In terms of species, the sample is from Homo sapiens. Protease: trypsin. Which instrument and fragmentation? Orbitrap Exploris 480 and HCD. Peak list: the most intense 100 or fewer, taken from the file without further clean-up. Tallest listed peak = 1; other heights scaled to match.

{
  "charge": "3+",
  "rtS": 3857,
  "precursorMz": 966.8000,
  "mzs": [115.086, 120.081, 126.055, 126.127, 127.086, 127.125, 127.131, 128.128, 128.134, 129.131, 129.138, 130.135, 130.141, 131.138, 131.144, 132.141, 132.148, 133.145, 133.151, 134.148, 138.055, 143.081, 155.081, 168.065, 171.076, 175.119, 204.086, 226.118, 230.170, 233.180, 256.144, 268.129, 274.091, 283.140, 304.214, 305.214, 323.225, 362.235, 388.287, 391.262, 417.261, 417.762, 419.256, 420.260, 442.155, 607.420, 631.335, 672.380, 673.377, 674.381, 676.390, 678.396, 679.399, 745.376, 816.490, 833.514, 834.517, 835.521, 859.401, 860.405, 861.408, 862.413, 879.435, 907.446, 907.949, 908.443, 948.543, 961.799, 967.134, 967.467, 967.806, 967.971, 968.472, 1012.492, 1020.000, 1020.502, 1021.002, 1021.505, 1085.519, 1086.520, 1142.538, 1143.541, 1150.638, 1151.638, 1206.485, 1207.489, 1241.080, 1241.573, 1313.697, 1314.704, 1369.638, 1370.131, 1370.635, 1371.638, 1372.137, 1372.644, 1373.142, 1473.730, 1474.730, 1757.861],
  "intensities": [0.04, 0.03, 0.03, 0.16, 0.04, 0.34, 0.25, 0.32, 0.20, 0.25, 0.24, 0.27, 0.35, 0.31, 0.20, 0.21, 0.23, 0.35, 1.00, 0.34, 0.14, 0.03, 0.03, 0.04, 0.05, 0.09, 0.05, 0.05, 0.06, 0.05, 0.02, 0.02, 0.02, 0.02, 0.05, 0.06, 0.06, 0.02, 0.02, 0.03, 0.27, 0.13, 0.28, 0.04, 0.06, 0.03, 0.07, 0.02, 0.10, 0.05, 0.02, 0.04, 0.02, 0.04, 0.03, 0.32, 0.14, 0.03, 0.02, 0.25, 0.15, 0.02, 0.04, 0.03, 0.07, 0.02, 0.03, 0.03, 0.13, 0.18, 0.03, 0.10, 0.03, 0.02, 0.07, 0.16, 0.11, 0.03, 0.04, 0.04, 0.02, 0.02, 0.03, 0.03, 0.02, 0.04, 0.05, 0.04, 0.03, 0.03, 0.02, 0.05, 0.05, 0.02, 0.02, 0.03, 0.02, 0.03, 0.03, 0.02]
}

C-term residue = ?
Residue: arginine (R).

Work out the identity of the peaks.
y1 +R at 175.119, y2 +K[TMTpro] at 607.420, y2 2+ at 304.214, y4 +PE at 833.514, y4 2+ at 417.261, y5 +D at 948.543, y7 +TT at 1150.638, y8 +Y at 1313.697, y9 +C[Carbamidomethyl] at 1473.730, y12 2+ +GPW at 907.446, y14 2+ +PQ at 1020.000, b1 +[TMTpro]-N at 419.256, b3 +PD at 631.335, b4 +N at 745.376, b5 +D at 860.405, b7 +PQ at 1085.519, b8 +G at 1142.538, y4-NH3 at 816.490, a1 at 391.262, internal GP-CO at 127.086, internal GP at 155.081, internal PQ at 226.118, internal PQG at 283.140, internal PDND at 442.155, tag ion at 305.214, reporter at 126.127, reporter at 127.125, reporter at 127.131, reporter at 128.128, reporter at 128.134, reporter at 129.131, reporter at 129.138, reporter at 130.135, reporter at 130.141, reporter at 131.138, reporter at 131.144, reporter at 132.141, reporter at 132.148, reporter at 133.145, reporter at 133.151, reporter at 134.148, y4 2+ M+1 at 417.762, b1 M+1 at 420.260, y4 M+1 at 834.517, y4 M+2 at 835.521, b5 M+1 at 861.408, b5 M+2 at 862.413, y12 2+ M+1 at 907.949, y12 2+ M+2 at 908.443, b7 M+1 at 1086.520, b8 M+1 at 1143.541, y7 M+1 at 1151.638, y8 M+1 at 1314.704, y9 M+1 at 1474.730

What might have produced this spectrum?
[TMTpro]-NPDNDPQGPWC[Carbamidomethyl]YTTDPEK[TMTpro]R
Est. probability: 99%
Other candidates: none found

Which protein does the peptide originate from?
Plasminogen (PLG, P00747), residues 154 to 172.

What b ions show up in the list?
b1, b3, b4, b5, b7 and b8.

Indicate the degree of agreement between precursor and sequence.
The m/z calculates to 966.8039, so the error is -4.1 ppm.

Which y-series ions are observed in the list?
y1, y2, y4, y5, y7, y8, y9, y12 and y14.